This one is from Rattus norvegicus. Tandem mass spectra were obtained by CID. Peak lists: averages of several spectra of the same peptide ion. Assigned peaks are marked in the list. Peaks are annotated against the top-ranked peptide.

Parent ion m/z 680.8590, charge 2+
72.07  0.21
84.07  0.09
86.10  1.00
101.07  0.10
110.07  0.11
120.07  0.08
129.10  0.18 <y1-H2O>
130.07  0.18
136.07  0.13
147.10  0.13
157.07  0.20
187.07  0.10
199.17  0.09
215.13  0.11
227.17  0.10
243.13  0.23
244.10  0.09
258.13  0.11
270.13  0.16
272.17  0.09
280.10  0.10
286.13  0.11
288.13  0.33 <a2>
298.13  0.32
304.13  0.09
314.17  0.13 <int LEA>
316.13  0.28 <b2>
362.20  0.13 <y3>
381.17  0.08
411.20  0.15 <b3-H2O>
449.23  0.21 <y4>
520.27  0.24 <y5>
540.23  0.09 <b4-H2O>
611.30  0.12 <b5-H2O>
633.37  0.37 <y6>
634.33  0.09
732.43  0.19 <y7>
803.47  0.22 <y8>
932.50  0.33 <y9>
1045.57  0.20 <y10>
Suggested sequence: EWLEAVLASSQK (prob. 99%)
Modifications: none; Formula: C61H97N15O20; Calculated mass: 1359.7034 Da; Explained intensity: 44%; Cleavages seen: 8 of 11; Protein: Protein FAM151A (Fam151a, Q642A7); Location: 131-142